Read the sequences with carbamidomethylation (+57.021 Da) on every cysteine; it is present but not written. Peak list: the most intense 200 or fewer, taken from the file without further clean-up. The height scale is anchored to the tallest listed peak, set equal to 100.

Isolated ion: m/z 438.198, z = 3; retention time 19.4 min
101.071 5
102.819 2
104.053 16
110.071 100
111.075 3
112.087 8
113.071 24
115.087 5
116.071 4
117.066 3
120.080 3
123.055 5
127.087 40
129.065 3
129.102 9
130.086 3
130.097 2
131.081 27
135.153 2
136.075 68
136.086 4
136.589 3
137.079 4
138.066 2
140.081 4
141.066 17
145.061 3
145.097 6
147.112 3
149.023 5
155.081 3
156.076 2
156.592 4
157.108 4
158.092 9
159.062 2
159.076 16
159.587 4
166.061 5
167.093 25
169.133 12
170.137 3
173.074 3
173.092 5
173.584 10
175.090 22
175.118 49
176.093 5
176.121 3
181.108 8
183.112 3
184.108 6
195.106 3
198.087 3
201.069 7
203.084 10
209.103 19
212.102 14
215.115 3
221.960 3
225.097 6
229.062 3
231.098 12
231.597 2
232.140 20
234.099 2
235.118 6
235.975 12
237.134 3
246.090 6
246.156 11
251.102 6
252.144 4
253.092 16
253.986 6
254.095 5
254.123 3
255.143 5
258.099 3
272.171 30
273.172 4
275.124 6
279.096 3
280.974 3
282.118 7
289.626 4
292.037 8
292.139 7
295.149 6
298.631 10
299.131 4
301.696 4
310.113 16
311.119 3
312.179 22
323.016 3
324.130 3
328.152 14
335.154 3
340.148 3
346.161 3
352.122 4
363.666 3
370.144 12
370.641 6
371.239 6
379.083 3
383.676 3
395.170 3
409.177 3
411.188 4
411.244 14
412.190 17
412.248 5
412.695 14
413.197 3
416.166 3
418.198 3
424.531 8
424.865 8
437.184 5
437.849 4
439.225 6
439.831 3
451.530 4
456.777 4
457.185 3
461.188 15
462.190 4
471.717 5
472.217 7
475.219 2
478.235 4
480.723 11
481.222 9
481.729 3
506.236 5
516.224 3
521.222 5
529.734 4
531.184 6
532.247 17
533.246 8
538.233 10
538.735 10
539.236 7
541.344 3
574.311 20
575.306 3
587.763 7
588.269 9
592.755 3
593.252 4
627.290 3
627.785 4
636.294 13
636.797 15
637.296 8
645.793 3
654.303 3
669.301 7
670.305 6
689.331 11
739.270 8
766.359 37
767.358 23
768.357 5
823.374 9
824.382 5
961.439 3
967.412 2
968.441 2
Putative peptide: HAHDYDYVHR
Chance of being right: 0.99
PTMs: none
Chemical formula: C58H77N19O17
Calculated mass: 1311.5745 Da
Share of listed intensity explained: 32%
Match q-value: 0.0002
Peaks accounted for: 110.071 immonium H; 136.075 immonium Y; 175.118 y1+; 312.179 y2+; 574.311 y4+; 209.103 b2+; 461.188 b4+; 411.244 y3+; 328.152 b3-H2O+; 231.098 b4++; 370.144 b6++; 689.331 y5+; 173.584 b3++; 158.092 y1-NH3+; 588.269 y9++; 112.087 immonium R-NH3; 739.270 b6+; 181.108 a2+; 370.641 b6++ 13C; 531.184 internal-HDYD; 295.149 y2-NH3+; 412.248 y3+ 13C; 137.079 immonium Y 13C; 157.108 y1-H2O+; 156.592 y2++; 462.190 b4+ 13C; 324.130 internal-AHD; 176.121 y1+ 13C; 346.161 b3+; 111.075 immonium H 13C; 231.597 b4++ 13C; 967.412 y7+

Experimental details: Digestion enzyme: trypsin. Peptides were fragmented with HCD and the spectra were recorded on Q Exactive HF.